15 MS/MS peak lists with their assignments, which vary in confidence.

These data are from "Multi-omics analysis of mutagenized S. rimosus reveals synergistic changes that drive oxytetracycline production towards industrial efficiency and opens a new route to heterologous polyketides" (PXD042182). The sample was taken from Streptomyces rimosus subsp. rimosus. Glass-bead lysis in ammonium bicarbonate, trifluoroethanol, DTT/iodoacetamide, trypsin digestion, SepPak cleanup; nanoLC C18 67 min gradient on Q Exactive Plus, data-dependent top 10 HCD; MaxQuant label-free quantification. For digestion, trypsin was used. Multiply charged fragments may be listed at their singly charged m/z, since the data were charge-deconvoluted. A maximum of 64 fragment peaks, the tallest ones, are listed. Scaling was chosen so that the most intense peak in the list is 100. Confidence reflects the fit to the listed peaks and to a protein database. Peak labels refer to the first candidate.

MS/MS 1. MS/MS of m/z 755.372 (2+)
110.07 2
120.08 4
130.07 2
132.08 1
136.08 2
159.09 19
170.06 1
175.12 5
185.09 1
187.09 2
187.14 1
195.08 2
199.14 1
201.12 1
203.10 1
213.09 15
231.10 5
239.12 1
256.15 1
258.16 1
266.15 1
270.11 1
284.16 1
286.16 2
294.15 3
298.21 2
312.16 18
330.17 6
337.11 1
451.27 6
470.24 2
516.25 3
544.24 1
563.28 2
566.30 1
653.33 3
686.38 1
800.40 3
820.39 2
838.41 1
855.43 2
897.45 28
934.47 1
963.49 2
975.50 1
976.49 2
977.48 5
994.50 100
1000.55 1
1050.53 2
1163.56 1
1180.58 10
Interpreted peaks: 175.12 (y1+ +R); 451.27 (y3+ +YL); 566.30 (y4+ +D); 653.33 (y5+ +S); 800.40 (y6+ +F); 897.45 (y7+ +P); 994.50 (y8+ +P); 1180.58 (y9+ +W); 231.10 (b2+ +ET); 330.17 (b3+ +V); 516.25 (b4+ +W); 976.49 (y8-H2O+); 977.48 (y8-NH3+); 1163.56 (y9-NH3+); 213.09 (b2-H2O+); 312.16 (b3-H2O+); 203.10 (a2+); 201.12 (internal TV); 258.16 (internal VW-CO); 286.16 (internal VW); 544.24 (internal PPFSD); 120.08 (imm F); 136.08 (imm Y); 159.09 (imm W)
Call: ETVWPPFSDYLR
Est. probability: 0.99
Next best: n/a
PTMs: none
Molecular formula: C72H100N16O20
Share of listed intensity explained: 85%
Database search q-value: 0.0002
Protein's organism: Streptomyces rimosus
Observed mass: 1508.729 Da
Order not fixed by the main ion series: E1-T2, Y10-L11

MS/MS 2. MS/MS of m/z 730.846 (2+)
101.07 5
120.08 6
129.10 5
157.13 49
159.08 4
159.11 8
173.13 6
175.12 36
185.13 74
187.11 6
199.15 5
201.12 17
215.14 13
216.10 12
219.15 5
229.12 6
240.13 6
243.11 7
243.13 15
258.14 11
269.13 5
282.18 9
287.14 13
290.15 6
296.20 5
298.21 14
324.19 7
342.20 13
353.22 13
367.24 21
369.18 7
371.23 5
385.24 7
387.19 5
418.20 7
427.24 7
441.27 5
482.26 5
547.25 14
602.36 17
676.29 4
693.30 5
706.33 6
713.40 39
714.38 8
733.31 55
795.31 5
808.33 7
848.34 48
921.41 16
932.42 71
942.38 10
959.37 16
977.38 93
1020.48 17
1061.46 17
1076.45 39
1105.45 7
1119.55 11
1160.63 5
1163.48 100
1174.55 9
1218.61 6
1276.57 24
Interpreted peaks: 175.12 (y1+ +R); 290.15 (y2+ +D); 418.20 (y3+ +Q); 547.25 (y4+ +E); 676.29 (y5+ +E); 733.31 (y6+ +G); 848.34 (y7+ +D); 977.38 (y8+ +E); 1076.45 (y9+ +V); 1163.48 (y10+ +S); 1276.57 (y11+ +L); 185.13 (b2+ +AL); 298.21 (b3+ +L); 385.24 (b4+ +S); 959.37 (y8-H2O+); 367.24 (b4-H2O+); 157.13 (a2+); 159.11 (internal SV-CO); 173.13 (internal LS-CO); 187.11 (internal SV); 201.12 (internal LS); 229.12 (internal VE); 101.07 (imm Q)
Call: ALLSVEDGEEQDR
Est. probability: 0.99
Next best: n/a
PTMs: none
Molecular formula: C59H97N17O26
Share of listed intensity explained: 60%
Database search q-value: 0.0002
Protein's organism: Streptomyces rimosus
Observed mass: 1459.677 Da
Order not fixed by the main ion series: A1-L2

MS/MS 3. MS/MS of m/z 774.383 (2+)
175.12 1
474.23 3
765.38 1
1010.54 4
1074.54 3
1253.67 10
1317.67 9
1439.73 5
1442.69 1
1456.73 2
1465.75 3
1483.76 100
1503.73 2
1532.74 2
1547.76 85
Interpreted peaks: 175.12 (y1+ +R); 1074.54 (y12+); 1317.67 (y14+ +SR); 474.23 (b4+); 1010.54 (y12-CH4SO+); 1253.67 (y14-CH4SO+); 765.38 (prec-H2O++); 1547.76 (prec+)
Call: TESRPLAGAGAGAM[Oxidation]SR
Est. probability: 0.60
Next best: n/a
Observed mass: 1546.751 Da

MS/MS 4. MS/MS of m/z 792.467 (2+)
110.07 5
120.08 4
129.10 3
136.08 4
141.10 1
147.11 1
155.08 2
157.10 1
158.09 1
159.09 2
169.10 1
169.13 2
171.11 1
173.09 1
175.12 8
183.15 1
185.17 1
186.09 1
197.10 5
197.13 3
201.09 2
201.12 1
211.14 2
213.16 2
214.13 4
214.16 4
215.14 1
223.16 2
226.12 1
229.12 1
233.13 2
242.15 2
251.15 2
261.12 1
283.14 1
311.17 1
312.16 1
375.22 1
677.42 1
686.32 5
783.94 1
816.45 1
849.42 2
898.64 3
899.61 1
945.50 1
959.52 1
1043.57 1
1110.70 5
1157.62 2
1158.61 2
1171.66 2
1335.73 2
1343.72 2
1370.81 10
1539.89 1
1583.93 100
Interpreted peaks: 175.12 (y1+ +R); 1110.70 (y10+); 1370.81 (y12+ +PY); 214.13 (b2+ +GR); 686.32 (b6+); 158.09 (y1-NH3+); 197.10 (b2-NH3+); 783.94 (prec-NH3++); 1583.93 (prec+); 136.08 (imm Y)
Call: GRPYPDLVLTALLR
Est. probability: 0.90
Next best: n/a
PTMs: none
Molecular formula: C73H122N20O19
Share of listed intensity explained: 64%
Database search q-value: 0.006
Protein's organism: Streptomyces rimosus
Observed mass: 1582.919 Da
Order not fixed by the main ion series: G1-R2, P3-Y4, P5-D6, L7-L13

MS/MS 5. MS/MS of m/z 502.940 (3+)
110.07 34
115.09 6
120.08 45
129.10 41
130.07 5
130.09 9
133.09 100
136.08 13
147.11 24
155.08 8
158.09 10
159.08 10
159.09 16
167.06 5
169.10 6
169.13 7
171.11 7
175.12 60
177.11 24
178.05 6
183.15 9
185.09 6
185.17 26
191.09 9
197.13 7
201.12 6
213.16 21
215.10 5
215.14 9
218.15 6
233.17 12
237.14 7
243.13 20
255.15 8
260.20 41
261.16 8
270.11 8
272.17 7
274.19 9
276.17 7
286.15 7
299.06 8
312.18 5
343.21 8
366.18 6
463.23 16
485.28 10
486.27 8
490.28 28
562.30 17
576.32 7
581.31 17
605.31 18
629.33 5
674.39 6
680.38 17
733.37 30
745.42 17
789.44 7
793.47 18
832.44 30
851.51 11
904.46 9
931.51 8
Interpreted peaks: 175.12 (y1+ +R); 272.17 (y2+ +P); 343.21 (y3+ +A); 490.28 (y4+ +F); 605.31 (y5+ +D); 733.37 (y7+ +GA); 832.44 (y8+ +V); 931.51 (y9+ +V); 576.32 (b5+); 158.09 (y1-NH3+); 255.15 (y2-NH3+); 183.15 (a2+); 366.18 (internal LDH); 463.23 (internal PLDH); 562.30 (internal PLDHV); 110.07 (imm H); 120.08 (imm F)
Call: IPLDHVVGADFAPR
Est. probability: 0.99
Next best: n/a
PTMs: none
Molecular formula: C69H107N19O19
Share of listed intensity explained: 35%
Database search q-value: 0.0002
Protein's organism: Streptomyces rimosus
Observed mass: 1505.798 Da
Order not fixed by the main ion series: I1-H5, G8-A9

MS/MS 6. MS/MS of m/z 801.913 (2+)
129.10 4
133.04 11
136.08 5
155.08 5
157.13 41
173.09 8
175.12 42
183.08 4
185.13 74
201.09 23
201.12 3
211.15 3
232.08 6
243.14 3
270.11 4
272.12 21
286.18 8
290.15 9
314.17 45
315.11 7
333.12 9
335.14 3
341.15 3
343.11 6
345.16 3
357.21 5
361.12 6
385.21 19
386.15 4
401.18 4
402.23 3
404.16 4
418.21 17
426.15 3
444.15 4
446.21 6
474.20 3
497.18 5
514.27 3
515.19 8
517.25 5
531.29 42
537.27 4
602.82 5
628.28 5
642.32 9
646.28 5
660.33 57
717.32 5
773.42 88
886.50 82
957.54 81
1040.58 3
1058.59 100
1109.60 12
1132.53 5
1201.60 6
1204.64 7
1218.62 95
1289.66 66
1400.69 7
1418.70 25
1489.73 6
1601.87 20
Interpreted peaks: 175.12 (y1+ +R); 290.15 (y2+ +D); 418.21 (y3+ +Q); 531.29 (y4+ +L); 660.33 (y5+ +E); 773.42 (y6+ +L); 886.50 (y7+ +L); 957.54 (y8+ +A); 1058.59 (y9+ +T); 1218.62 (y10+ +C[Carbamidomethyl]); 1289.66 (y11+ +A); 1418.70 (y12+ +E); 1489.73 (y13+ +A); 185.13 (b2+ +LA); 314.17 (b3+ +E); 385.21 (b4+ +A); 646.28 (b6+ +C[Carbamidomethyl]T); 717.32 (b7+ +A); 401.18 (y3-NH3+); 514.27 (y4-NH3+); 642.32 (y5-H2O+); 1040.58 (y9-H2O+); 1201.60 (y10-NH3+); 1400.69 (y12-H2O+); 628.28 (b6-H2O+); 157.13 (a2+); 286.18 (a3+); 357.21 (a4+); 155.08 (internal TA-H2O); 173.09 (internal TA); 183.08 (internal AE-H2O); 201.09 (internal AE); 232.08 (internal AC[Carbamidomethyl]); 243.14 (internal LE); 272.12 (internal AEA); 315.11 (internal AC[Carbamidomethyl]T-H2O); 333.12 (internal AC[Carbamidomethyl]T); 343.11 (internal EAC[Carbamidomethyl]-H2O); 361.12 (internal EAC[Carbamidomethyl]); 404.16 (internal AC[Carbamidomethyl]TA); 446.21 (internal C[Carbamidomethyl]TAL); 133.04 (imm C(cam))
Call: LAEAC[Carbamidomethyl]TALLELQDR
Est. probability: 0.99
Next best: n/a
PTMs: carbamidomethylation on C5
Molecular formula: C67H115N19O24S
Share of listed intensity explained: 90%
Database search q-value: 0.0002
Protein's organism: Streptomyces rimosus
Observed mass: 1601.811 Da
Order not fixed by the main ion series: none

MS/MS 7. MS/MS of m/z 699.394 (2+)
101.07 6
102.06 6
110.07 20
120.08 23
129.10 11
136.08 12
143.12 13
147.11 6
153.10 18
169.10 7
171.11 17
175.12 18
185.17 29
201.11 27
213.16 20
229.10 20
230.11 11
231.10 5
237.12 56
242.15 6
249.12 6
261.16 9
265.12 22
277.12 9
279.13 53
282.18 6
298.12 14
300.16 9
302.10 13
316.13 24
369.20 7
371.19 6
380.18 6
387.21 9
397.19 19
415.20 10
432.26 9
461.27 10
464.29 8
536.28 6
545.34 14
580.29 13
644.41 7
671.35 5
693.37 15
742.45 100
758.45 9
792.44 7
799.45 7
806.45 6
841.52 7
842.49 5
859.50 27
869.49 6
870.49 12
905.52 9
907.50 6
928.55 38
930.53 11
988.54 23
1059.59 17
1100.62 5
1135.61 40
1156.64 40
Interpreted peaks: 147.11 (y1+ +K); 261.16 (y2+ +N); 461.27 (y4+ +TV); 742.45 (y7+ +PAL); 841.52 (y8+ +V); 928.55 (y9+ +S); 1059.59 (y10+ +M); 1156.64 (y11+ +P); 242.15 (b3+ +AGI); 129.10 (y1-H2O+); 101.07 (a2+); 282.18 (internal PAL); 298.12 (internal PMS-H2O); 316.13 (internal PMS)
Call: AGIPMSVPALTVNK
Est. probability: 0.99
Next best: n/a
PTMs: none
Molecular formula: C62H108N16O18S
Share of listed intensity explained: 29%
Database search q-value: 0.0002
Protein's organism: Streptomyces rimosus
Observed mass: 1396.773 Da
Order not fixed by the main ion series: A1-I3, P8-L10, T11-V12

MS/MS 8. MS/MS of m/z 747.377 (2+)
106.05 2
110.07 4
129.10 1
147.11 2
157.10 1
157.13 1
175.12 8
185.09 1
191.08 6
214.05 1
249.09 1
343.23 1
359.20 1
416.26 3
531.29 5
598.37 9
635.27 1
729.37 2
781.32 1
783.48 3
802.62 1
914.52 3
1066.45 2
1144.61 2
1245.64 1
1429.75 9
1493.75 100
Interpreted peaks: 175.12 (y1+ +R); 598.37 (y6+); 783.48 (y8+ +GK); 914.52 (y9+ +M); 1144.61 (y11+ +TE); 1245.64 (y12+ +T); 249.09 (b2+ +TM[Oxidation]); 185.09 (b2-CH4SO+); 1493.75 (prec+)
Call: TM[Oxidation]TTEMGKPLAAAR
Est. probability: 0.90
Next best: n/a
PTMs: oxidation on M2
Molecular formula: C61H108N18O21S2
Share of listed intensity explained: 73%
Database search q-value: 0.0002
Protein's organism: Streptomyces rimosus
Observed mass: 1492.739 Da
Order not fixed by the main ion series: T1-M2, T4-E5, G7-K8, P9-A13

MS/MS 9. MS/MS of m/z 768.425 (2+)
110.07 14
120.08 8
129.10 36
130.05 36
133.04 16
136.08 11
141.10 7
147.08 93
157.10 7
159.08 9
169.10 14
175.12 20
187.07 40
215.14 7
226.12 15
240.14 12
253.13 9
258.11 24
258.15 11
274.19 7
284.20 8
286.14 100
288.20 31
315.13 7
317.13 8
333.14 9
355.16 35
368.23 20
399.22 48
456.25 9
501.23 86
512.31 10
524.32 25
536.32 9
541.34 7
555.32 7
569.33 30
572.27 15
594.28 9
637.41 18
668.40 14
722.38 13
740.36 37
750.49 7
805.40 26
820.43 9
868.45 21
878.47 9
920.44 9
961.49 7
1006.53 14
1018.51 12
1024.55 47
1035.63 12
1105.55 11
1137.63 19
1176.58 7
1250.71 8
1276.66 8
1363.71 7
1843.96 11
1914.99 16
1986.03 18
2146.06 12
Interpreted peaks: 147.08 (y1+ +Q); 333.14 (y3+ +GE); 501.23 (y5+ +PA); 572.27 (y6+ +A); 740.36 (y8+ +PA); 868.45 (y9+ +K); 1024.55 (y11+ +GV); 1137.63 (y12+ +L); 1250.71 (y13+ +L); 187.07 (b2+ +DA); 286.14 (b3+ +V); 399.22 (b4+ +L); 512.31 (b5+ +L); 569.33 (b6+ +G); 668.40 (b7+ +V); 130.05 (y1-NH3+); 258.11 (y2-H2O+); 315.13 (y3-H2O+); 1006.53 (y11-H2O+); 159.08 (a2+); 258.15 (a3+); 541.34 (a6+); 129.10 (internal GV-CO); 141.10 (internal PA-CO); 157.10 (internal GV); 169.10 (internal PA); 226.12 (internal PAG); 240.14 (internal PAA); 284.20 (internal AVL); 355.16 (internal PAGE); 368.23 (internal KPAA)
Call: DAVLLGVKPAAPAGEQ
Est. probability: 0.99
Next best: n/a
PTMs: none
Molecular formula: C68H114N18O22
Share of listed intensity explained: 68%
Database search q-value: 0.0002
Protein's organism: Streptomyces rimosus
Observed mass: 1534.835 Da
Order not fixed by the main ion series: D1-A2, P9-A10, P12-A13, G14-E15

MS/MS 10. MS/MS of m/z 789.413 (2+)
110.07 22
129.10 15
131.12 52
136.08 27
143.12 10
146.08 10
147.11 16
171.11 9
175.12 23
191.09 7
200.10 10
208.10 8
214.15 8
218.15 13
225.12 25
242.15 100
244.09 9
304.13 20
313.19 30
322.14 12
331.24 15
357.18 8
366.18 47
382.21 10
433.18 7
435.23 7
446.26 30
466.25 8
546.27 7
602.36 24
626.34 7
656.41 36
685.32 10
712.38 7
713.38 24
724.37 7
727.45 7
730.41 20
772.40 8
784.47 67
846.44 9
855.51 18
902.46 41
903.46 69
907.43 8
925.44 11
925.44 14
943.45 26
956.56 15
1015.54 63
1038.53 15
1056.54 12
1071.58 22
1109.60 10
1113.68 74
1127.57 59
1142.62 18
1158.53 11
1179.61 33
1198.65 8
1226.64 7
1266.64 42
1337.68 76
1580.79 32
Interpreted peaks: 147.11 (y1+ +K); 218.15 (y2+ +A); 331.24 (y3+ +L); 446.26 (y4+ +D); 602.36 (y6+ +GV); 730.41 (y7+ +Q); 902.46 (y9+ +GD); 1015.54 (y10+ +I); 242.15 (b2+ +LQ); 313.19 (b3+ +A); 129.10 (y1-H2O+); 713.38 (y7-NH3+); 225.12 (b2-NH3+); 382.21 (b4-H2O+); 214.15 (a2+); 304.13 (internal ASY-H2O); 322.14 (internal ASY); 435.23 (internal ASYI); 136.08 (imm Y)
Call: LQASYIGDQGVDLAK
Est. probability: 0.99
Next best: n/a
PTMs: none
Molecular formula: C69H112N18O24
Share of listed intensity explained: 34%
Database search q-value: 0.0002
Protein's organism: Streptomyces rimosus
Observed mass: 1576.811 Da
Order not fixed by the main ion series: L1-Q2, S4-Y5, G7-D8, G10-V11

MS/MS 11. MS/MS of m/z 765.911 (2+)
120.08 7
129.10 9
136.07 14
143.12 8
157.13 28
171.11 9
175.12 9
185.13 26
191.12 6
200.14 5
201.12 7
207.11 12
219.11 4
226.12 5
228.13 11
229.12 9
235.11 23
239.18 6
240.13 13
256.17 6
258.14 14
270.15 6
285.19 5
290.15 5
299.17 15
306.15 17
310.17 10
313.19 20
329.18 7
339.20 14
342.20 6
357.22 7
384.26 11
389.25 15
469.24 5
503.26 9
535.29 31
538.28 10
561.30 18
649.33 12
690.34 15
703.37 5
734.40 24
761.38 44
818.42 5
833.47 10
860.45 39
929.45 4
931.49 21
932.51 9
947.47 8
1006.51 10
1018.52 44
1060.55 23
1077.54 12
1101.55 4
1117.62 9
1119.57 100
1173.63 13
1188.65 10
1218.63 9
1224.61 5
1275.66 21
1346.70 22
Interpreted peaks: 175.12 (y1+ +R); 389.25 (y3+ +LT); 561.30 (y5+ +GD); 690.34 (y6+ +E); 761.38 (y7+ +A); 860.45 (y8+ +V); 931.49 (y9+ +A); 1018.52 (y10+ +S); 1119.57 (y11+ +T); 1218.63 (y12+ +V); 1275.66 (y13+ +G); 1346.70 (y14+ +A); 185.13 (b2+ +AI); 256.17 (b3+ +A); 313.19 (b4+ +G); 1101.55 (y11-H2O+); 157.13 (a2+); 285.19 (a4+); 171.11 (internal AV); 201.12 (internal VT); 228.13 (internal AGV); 229.12 (internal DL); 240.13 (internal GVT-H2O); 258.14 (internal GVT); 329.18 (internal AGVT)
Call: AIAGVTSAVAEGDLTR
Est. probability: 0.99
Next best: n/a
PTMs: none
Molecular formula: C64H111N19O24
Share of listed intensity explained: 56%
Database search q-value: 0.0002
Protein's organism: Streptomyces rimosus
Observed mass: 1529.807 Da
Order not fixed by the main ion series: A1-I2, G12-D13, L14-T15

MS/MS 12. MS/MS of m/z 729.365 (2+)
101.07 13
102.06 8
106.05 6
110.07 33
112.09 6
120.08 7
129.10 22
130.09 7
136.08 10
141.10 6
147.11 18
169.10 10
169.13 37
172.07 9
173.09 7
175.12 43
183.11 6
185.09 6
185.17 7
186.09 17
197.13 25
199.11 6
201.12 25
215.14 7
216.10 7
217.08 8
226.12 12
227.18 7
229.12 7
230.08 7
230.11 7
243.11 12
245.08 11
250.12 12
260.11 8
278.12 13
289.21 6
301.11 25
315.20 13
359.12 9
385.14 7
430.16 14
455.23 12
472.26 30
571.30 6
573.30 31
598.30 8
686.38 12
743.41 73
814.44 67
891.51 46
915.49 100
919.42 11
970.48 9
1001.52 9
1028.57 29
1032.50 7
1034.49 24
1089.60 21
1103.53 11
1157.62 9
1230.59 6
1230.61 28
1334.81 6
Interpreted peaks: 175.12 (y1+ +R); 472.26 (y4+ +PAE); 573.30 (y5+ +T); 686.38 (y6+ +L); 743.41 (y7+ +G); 814.44 (y8+ +A); 915.49 (y9+ +T); 1028.57 (y10+ +L); 1157.62 (y11+ +E); 186.09 (b2+ +AN); 301.11 (b3+ +D); 430.16 (b4+ +E); 455.23 (y4-NH3+); 141.10 (internal PA-CO); 169.10 (internal PA); 173.09 (internal TA); 197.13 (internal LT-H2O); 199.11 (internal TP); 215.14 (internal LT); 217.08 (internal DE-CO); 230.08 (internal ND); 230.11 (internal TAG); 245.08 (internal DE); 359.12 (internal NDE); 102.06 (imm E); 112.09 (imm R-NH3)
Call: ANDELTAGLTPAER
Est. probability: 0.99
Next best: n/a
PTMs: none
Molecular formula: C60H100N18O24
Share of listed intensity explained: 54%
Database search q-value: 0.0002
Protein's organism: Streptomyces rimosus
Observed mass: 1456.715 Da
Order not fixed by the main ion series: A1-N2, P11-E13

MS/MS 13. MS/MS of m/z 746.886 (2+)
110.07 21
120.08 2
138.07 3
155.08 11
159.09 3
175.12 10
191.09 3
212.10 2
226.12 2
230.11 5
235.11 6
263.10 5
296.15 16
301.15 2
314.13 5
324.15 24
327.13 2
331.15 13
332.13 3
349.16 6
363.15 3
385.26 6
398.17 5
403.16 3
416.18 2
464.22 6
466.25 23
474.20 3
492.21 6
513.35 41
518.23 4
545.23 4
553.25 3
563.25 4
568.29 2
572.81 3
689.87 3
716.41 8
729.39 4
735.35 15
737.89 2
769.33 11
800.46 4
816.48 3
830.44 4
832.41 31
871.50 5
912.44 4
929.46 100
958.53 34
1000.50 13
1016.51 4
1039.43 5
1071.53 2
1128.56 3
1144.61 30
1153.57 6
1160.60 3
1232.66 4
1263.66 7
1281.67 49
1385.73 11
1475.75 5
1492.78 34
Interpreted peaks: 513.35 (y4+); 800.46 (y7+ +ATD); 871.50 (y8+ +A); 958.53 (y9+ +S); 1144.61 (y10+ +W); 572.81 (y10++); 1281.67 (y11+ +H); 689.87 (y12++ +P); 212.10 (b2+ +NP); 349.16 (b3+ +H); 1263.66 (y11-H2O+); 331.15 (b3-H2O+); 737.89 (prec-H2O++); 1492.78 (prec+); 230.11 (internal SAA); 110.07 (imm H); 159.09 (imm W)
Call: NPHWSAATDPLRK
Est. probability: 0.99
Next best: n/a
PTMs: none
Molecular formula: C66H101N21O19
Share of listed intensity explained: 39%
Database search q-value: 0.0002
Protein's organism: Streptomyces rimosus
Observed mass: 1491.757 Da
Order not fixed by the main ion series: A7-D9, P10-K13

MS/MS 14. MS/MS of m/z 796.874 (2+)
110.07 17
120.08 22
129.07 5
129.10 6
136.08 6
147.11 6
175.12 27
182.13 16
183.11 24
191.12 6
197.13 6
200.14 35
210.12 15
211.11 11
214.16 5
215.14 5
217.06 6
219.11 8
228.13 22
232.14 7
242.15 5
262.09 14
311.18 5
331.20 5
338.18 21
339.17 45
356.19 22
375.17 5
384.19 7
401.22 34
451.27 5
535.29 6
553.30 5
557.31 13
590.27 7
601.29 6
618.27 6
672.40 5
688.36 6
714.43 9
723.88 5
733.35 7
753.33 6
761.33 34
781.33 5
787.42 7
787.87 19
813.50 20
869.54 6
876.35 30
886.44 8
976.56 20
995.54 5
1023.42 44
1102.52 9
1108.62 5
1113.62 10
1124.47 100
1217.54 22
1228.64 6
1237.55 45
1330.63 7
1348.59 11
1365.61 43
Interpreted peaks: 175.12 (y1+ +R); 401.22 (y3+ +PE); 601.29 (y5+ +AE); 761.33 (y6+ +C[Carbamidomethyl]); 876.35 (y7+ +D); 1023.42 (y8+ +F); 1124.47 (y9+ +T); 1237.55 (y10+ +I); 1365.61 (y11+ +Q); 228.13 (b2+ +QV); 356.19 (b3+ +Q); 384.19 (y3-NH3+); 1348.59 (y11-NH3+); 210.12 (b2-H2O+); 211.11 (b2-NH3+); 338.18 (b3-H2O+); 339.17 (b3-NH3+); 451.27 (b4-H2O+); 553.30 (b5-NH3+); 200.14 (a2+); 787.87 (prec-H2O++); 197.13 (internal IT-H2O); 214.16 (internal QI-CO); 215.14 (internal IT); 242.15 (internal QI); 120.08 (imm F)
Call: QVQITFDC[Carbamidomethyl]AEPER
Est. probability: 0.99
Next best: n/a
PTMs: carbamidomethylation on C8
Molecular formula: C67H105N19O24S
Share of listed intensity explained: 65%
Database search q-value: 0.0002
Protein's organism: Streptomyces rimosus
Observed mass: 1591.733 Da
Order not fixed by the main ion series: Q1-V2, A9-E10, P11-E12

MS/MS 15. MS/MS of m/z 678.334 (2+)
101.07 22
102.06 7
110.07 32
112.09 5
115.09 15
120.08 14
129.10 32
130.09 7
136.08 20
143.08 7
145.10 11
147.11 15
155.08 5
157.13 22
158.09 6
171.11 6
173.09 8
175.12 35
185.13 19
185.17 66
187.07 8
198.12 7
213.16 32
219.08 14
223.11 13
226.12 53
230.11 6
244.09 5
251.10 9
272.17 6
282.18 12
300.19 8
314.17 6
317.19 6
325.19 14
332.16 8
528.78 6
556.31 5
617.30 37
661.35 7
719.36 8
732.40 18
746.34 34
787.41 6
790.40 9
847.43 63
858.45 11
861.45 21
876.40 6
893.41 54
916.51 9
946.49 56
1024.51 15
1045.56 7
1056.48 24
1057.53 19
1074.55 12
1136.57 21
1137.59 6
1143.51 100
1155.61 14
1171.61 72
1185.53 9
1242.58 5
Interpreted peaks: 175.12 (y1+ +R); 317.19 (y3+ +AA); 617.30 (y6+ +GNE); 746.34 (y7+ +E); 893.41 (y8+ +F); 1056.48 (y9+ +Y); 1143.51 (y10+ +S); 1242.58 (y11+ +V); 213.16 (b2+ +IV); 300.19 (b3+ +S); 158.09 (y1-NH3+); 282.18 (b3-H2O+); 185.17 (a2+); 102.06 (imm E); 112.09 (imm R-NH3); 120.08 (imm F); 136.08 (imm Y)
Call: IVSYFEGNEAAR
Est. probability: 0.99
Next best: n/a
PTMs: none
Molecular formula: C60H90N16O20
Share of listed intensity explained: 38%
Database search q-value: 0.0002
Protein's organism: Streptomyces rimosus
Observed mass: 1354.653 Da
Order not fixed by the main ion series: G7-E9